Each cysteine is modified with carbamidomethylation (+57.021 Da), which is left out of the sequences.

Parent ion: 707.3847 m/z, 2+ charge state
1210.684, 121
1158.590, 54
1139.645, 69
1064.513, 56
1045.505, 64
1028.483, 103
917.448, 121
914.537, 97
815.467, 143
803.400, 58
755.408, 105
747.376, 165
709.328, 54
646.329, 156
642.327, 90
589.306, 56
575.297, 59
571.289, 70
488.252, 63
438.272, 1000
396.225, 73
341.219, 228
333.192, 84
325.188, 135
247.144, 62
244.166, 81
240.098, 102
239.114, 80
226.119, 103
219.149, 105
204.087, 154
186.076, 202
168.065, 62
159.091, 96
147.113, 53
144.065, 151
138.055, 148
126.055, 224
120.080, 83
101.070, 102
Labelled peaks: 101.07 Imm-Q | 138.06 ox HexNAc fragment | 144.07 ox HexNAc fragment | 147.11 y1 | 168.07 ox HexNAc-2H2O | 186.08 ox HexNAc-H2O | 204.09 ox HexNAc | 226.12 PQ internal | 244.17 y2 | 325.19 PQV internal | 341.22 y3 | 396.23 b4 | 438.27 y4 | 488.25 PQVY internal | 642.33 b6-H2O | 755.41 b7-H2O | 815.47 y7 | 914.54 y8 | 1139.65 y10 | 1210.68 Y0
Rank 1: APQVYT[+203.0794]IPPPK
Certainty: high
Share of listed intensity explained: 63%
Cleavages seen: 7 of 10

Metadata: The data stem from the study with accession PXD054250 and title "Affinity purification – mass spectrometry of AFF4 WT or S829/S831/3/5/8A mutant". The sample comes from Homo sapiens. Sample details: strain: HEK293T; material: cells; treatment: insulin; dose: 100 nM; time: 30 min; extract: anti-FLAG immunoprecipitation. enzyme=trypsin. Instrument: Orbitrap Fusion Lumos. Peaks come from MaxQuant's processed lists, in which most multiply charged fragments are given as 1+.